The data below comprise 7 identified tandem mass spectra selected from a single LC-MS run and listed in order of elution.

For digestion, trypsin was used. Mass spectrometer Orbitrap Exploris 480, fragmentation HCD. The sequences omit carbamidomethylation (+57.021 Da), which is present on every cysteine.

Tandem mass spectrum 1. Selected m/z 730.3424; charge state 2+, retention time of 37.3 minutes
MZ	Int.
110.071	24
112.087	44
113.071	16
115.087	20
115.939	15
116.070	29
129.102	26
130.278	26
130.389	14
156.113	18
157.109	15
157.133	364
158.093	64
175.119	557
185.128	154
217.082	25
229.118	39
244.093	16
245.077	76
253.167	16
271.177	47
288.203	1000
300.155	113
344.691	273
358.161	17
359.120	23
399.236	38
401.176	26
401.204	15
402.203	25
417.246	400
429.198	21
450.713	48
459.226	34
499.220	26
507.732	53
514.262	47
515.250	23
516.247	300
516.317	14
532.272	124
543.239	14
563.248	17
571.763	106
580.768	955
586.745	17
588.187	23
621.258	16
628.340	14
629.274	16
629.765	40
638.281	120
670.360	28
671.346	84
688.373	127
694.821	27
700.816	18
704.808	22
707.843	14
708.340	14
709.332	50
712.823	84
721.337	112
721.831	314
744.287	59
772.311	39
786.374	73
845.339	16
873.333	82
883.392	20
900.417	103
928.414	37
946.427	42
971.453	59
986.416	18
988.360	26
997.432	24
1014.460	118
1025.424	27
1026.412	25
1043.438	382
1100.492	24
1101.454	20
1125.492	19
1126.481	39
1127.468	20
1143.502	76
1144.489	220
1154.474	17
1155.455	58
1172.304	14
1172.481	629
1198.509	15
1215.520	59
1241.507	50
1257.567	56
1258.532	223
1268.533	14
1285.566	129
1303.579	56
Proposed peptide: ALDENNDRDEIR
Match confidence: 99%
Also possible: n/a
Modifications: none
Error: +0.2 ppm
Bond coverage: 11 of 11
Ions assigned: {"imm. R-NH3": 112.09, "y1-H2O": 157.11, "a2": 157.13, "y1-NH3": 158.09, "y1": 175.12, "b2": 185.13, "int DE-CO": 217.08, "int LD": 229.12, "int EN": 244.09, "int DE": 245.08, "y2-NH3": 271.18, "y2": 288.20, "b3": 300.16, "int LDE": 358.16, "int DEN": 359.12, "y3-H2O": 399.24, "int RDE": 401.18, "a4": 401.20, "y6++": 402.20, "y3": 417.25, "b4": 429.20, "y7-NH3++": 450.71, "y7++": 459.23, "y8-NH3++": 507.73, "y4-H2O": 514.26, "y4-NH3": 515.25, "y8++": 516.25, "y4": 532.27, "b5": 543.24, "y9-H2O++": 571.76, "y9++": 580.77, "b10++": 586.75, "y10-H2O++": 629.27, "y10-NH3++": 629.77, "y10++": 638.28, "y5-H2O": 670.36, "y5-NH3": 671.35, "y5": 688.37, "y11++": 694.82, "p-H2O++": 721.34, "p-NH3++": 721.83, "b7": 772.31, "y6-NH3": 786.37, "y7-NH3": 900.42, "b8": 928.41, "y8-NH3": 1014.46, "b9-H2O": 1025.42, "b9-NH3": 1026.41, "b9": 1043.44, "y9-NH3": 1143.50, "a10": 1144.49, "b10-H2O": 1154.47, "b10-NH3": 1155.46, "b10": 1172.48, "a11": 1257.57, "y10-NH3": 1258.53, "b11-NH3": 1268.53, "b11": 1285.57}

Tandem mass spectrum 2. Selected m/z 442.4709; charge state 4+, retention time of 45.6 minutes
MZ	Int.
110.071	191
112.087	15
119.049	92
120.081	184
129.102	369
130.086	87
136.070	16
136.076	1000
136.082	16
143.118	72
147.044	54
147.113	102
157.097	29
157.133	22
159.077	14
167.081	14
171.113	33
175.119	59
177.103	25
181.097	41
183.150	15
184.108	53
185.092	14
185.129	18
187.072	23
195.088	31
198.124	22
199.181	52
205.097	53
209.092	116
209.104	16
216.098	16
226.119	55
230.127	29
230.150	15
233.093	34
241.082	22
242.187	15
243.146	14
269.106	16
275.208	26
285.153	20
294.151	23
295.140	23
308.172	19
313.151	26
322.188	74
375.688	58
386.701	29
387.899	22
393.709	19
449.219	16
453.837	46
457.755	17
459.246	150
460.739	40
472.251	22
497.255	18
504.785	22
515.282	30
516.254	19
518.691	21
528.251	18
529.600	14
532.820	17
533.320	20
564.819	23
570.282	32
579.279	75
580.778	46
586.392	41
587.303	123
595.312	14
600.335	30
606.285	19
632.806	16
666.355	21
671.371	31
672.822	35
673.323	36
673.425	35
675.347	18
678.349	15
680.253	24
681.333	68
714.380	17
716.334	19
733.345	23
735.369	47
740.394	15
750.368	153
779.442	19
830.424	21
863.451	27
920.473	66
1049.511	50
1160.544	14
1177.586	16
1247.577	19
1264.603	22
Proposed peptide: YNKPSQEGLYQHFR
Match confidence: 99%
Also possible: n/a
Modifications: none
Error: +0.5 ppm
Bond coverage: 11 of 13
Ions assigned: {"imm. H": 110.07, "imm. R-NH3": 112.09, "imm. F": 120.08, "imm. Y": 136.08, "int GL-CO": 143.12, "int PS-CO": 157.10, "int EG-CO": 159.08, "int PS-H2O": 167.08, "int GL": 171.11, "y1": 175.12, "int PS": 185.09, "int EG": 187.07, "int SQ": 216.10, "y3++": 230.13, "int NK": 243.15, "int PSQ-H2O": 295.14, "int PSQ": 313.15, "y2": 322.19, "y5++": 375.69, "y3": 459.25, "y7++": 460.74, "y12+++": 497.26, "y8-H2O++": 516.25, "y4-NH3": 570.28, "y9-NH3++": 580.78, "y4": 587.30, "y10++": 632.81, "y11-NH3++": 672.82, "y11-NH3++ isotope": 673.32, "y11++": 681.33, "y5-NH3": 733.35, "y5": 750.37, "y6": 863.45, "y7": 920.47, "y8": 1049.51, "y9-NH3": 1160.54, "y10-NH3": 1247.58, "y10": 1264.60}

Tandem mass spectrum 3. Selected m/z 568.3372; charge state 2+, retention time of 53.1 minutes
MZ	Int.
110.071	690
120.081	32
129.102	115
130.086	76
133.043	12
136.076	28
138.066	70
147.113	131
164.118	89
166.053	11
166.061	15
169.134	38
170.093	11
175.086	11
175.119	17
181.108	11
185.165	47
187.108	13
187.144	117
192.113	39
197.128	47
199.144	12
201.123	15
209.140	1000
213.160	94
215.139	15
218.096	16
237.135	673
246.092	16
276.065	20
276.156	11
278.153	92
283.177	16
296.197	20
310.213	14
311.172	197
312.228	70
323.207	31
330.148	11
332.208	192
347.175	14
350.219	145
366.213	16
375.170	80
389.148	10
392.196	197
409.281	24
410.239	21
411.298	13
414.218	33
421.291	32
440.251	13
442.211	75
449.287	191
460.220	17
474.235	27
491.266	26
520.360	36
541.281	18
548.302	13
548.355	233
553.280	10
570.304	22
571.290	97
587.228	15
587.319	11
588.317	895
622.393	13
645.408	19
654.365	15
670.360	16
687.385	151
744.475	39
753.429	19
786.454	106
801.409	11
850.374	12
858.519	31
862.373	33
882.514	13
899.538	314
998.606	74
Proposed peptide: HVIVVPVNMK
Match confidence: 99%
Also possible: n/a
Modifications: none
Error: +1.3 ppm
Bond coverage: 9 of 9
Ions assigned: {"imm. H": 110.07, "y1-H2O": 129.10, "y1-NH3": 130.09, "y1": 147.11, "int VP-CO": 169.13, "int VI-CO": 185.17, "int VP": 197.13, "int VV": 199.14, "a2": 209.14, "int VI": 213.16, "int NM-CO": 218.10, "b2": 237.14, "int NM": 246.09, "y2": 278.15, "int VVP": 296.20, "int PVN": 311.17, "int VIV": 312.23, "b6++": 323.21, "b3-H2O": 332.21, "b3": 350.22, "y3-NH3": 375.17, "y3": 392.20, "int IVVP": 409.28, "int VPVN": 410.24, "int VIVV": 411.30, "a4": 421.29, "int PVNM": 442.21, "b4": 449.29, "y4-NH3": 474.24, "y4": 491.27, "a5": 520.36, "b5": 548.36, "y5-NH3": 571.29, "y5": 588.32, "b6": 645.41, "y6-NH3": 670.36, "y6": 687.39, "b7": 744.48, "y7": 786.45, "b8": 858.52, "y8-NH3": 882.51, "y8": 899.54, "y9": 998.61}

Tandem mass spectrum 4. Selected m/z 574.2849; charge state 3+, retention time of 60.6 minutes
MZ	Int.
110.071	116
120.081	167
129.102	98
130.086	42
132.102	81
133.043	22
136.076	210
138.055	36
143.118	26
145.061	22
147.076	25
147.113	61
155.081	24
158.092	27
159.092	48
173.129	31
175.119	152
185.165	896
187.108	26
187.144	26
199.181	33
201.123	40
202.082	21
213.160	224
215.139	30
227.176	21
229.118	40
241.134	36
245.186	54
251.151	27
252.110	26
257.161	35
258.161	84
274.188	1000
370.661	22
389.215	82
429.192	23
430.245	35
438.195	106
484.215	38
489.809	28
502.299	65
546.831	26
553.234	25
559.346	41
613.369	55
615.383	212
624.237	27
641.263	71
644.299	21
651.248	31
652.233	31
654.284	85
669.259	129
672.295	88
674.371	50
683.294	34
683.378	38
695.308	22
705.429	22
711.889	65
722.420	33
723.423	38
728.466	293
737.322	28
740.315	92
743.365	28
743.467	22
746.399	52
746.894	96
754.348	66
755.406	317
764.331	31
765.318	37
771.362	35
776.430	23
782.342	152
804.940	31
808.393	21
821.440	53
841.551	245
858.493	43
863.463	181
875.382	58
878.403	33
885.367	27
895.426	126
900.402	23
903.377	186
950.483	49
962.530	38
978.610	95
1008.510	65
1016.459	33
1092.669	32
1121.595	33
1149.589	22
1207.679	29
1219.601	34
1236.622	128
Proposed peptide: RDPDSTVEFDLDLAK
Match confidence: 90%
Also possible: n/a
Modifications: none
Error: +0.8 ppm
Bond coverage: 7 of 14
Ions assigned: {"imm. F": 120.08, "y1-H2O": 129.10, "y1-NH3": 130.09, "y1": 147.11, "y2-NH3": 201.12, "b4": 484.22, "b5-H2O": 553.23, "y5": 559.35, "a6": 644.30, "b6-H2O": 654.28, "b6": 672.30, "y6": 674.37, "a7": 743.37, "b7": 771.36, "y7": 821.44, "b8": 900.40, "y8": 950.48}

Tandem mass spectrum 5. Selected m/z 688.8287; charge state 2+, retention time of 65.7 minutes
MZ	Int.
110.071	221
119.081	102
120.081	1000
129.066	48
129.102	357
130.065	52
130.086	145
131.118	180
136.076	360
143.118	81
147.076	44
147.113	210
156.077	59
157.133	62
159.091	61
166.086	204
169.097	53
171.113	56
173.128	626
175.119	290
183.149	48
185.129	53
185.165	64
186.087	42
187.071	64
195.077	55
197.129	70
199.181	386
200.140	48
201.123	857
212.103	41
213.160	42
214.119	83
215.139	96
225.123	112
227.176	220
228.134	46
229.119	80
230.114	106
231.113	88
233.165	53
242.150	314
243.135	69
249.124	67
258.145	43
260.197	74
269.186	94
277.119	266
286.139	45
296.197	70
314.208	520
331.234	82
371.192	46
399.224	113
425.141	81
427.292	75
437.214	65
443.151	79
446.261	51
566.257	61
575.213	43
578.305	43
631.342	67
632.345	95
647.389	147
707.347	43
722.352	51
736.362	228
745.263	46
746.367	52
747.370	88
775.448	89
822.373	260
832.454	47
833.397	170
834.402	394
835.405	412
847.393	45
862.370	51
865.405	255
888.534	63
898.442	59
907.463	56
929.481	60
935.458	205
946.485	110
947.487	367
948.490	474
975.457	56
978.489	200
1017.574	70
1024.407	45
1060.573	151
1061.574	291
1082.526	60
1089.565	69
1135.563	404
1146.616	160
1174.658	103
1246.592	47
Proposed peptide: VNVQHEDIFEF
Match confidence: 85%
Also possible: n/a
Modifications: none
Error: +1.5 ppm
Bond coverage: 7 of 10
Ions assigned: {"imm. H": 110.07, "imm. F": 120.08, "y1": 166.09, "b2": 214.12, "y2-H2O": 277.12, "b5": 578.31, "b6": 707.35, "b7": 822.37, "a8": 907.46, "b8": 935.46, "b9": 1082.53}

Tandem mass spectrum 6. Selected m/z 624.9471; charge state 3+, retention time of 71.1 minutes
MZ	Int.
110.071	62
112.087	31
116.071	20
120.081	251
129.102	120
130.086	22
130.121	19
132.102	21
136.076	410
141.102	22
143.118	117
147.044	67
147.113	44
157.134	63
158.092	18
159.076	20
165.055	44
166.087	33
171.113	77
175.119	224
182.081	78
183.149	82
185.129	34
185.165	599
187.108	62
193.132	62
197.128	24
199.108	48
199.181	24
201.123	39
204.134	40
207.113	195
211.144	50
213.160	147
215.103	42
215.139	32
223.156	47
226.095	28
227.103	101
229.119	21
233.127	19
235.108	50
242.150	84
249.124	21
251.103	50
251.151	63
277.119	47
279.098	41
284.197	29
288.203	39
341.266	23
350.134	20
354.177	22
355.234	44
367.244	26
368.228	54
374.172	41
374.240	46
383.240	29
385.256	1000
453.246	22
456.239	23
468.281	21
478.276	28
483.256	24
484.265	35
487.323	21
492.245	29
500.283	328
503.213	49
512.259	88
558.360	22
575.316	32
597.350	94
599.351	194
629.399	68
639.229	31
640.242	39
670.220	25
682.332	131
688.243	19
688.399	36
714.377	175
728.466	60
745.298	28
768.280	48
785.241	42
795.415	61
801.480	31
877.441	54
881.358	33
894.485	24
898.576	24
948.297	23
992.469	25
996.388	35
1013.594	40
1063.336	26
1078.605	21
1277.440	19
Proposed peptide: VIPEFELDYDVDPIR with an iron(III) ion in place of three protons (+52.911 Da) (unlocalised)
Match confidence: 90%
Also possible: n/a
Ions assigned: {"imm. R-NH3": 112.09, "imm. F": 120.08, "imm. Y": 136.08, "y1-NH3": 158.09, "y1": 175.12, "int IP-CO": 183.15, "a2": 185.17, "int DV-CO": 187.11, "y3++": 193.13, "int LD-CO": 201.12, "int IP": 211.14, "b2": 213.16, "int DV": 215.10, "int LD": 229.12, "int FE-CO": 249.12, "int DY-CO": 251.10, "int FE": 277.12, "int DY": 279.10, "y2": 288.20, "y3-H2O": 367.24, "y3-NH3": 368.23, "y3": 385.26, "y4-NH3": 483.26, "y4": 500.28, "y5": 599.35, "b5": 639.23, "y11-H2O++": 682.33, "y6": 714.38, "b6": 768.28, "y7": 877.44, "b7": 881.36, "y8": 992.47, "b8": 996.39}

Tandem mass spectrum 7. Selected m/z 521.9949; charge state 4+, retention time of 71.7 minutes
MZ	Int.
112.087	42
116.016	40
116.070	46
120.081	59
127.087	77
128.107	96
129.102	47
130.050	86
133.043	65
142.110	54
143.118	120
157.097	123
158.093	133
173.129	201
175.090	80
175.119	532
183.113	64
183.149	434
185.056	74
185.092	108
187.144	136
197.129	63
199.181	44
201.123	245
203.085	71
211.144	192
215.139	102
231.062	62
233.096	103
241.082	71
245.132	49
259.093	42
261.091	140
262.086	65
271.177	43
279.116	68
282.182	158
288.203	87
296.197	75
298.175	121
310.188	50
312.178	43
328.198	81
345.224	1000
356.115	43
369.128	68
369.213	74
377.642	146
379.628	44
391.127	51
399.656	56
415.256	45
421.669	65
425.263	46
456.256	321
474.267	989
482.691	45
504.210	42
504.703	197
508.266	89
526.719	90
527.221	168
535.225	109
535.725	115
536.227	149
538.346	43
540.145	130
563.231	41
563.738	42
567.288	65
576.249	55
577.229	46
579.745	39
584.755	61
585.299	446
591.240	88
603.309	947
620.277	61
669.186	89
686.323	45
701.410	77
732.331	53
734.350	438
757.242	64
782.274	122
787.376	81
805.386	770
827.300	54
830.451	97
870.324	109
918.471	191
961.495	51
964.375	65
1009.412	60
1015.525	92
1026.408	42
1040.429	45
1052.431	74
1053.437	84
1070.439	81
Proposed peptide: VTITCEIISPIAMEEGLR + an iron(III) ion in place of three protons (+52.911 Da) (site open)
Match confidence: 90%
Also possible: n/a
Ions assigned: {"imm. R-NH3": 112.09, "imm. C(cam)": 133.04, "int SP-CO": 157.10, "y1-NH3": 158.09, "a2": 173.13, "int AM-CO": 175.09, "y1": 175.12, "b2-H2O": 183.11, "int PI-CO": 183.15, "int SP": 185.09, "int TI-CO": 187.14, "int TI-H2O": 197.13, "b2": 201.12, "int AM": 203.09, "int PI": 211.14, "int TI": 215.14, "int ME-CO": 233.10, "int EE-H2O": 241.08, "int EE": 259.09, "int ME": 261.09, "int TC": 262.09, "y2-NH3": 271.18, "int PIA": 282.18, "y2": 288.20, "b3-H2O": 296.20, "int ISP": 298.18, "y3-NH3": 328.20, "y3": 345.22, "int SPIA": 369.21, "b4": 415.26, "y4-H2O": 456.26, "y4": 474.27, "y9++": 508.27, "y5-H2O": 585.30, "y5": 603.31, "y6": 734.35, "b6": 757.24, "y7-H2O": 787.38, "y7": 805.39, "b7": 870.32, "y8": 918.47, "y9": 1015.53, "b9-H2O": 1052.43, "b9-H2O isotope": 1053.44, "b9": 1070.44}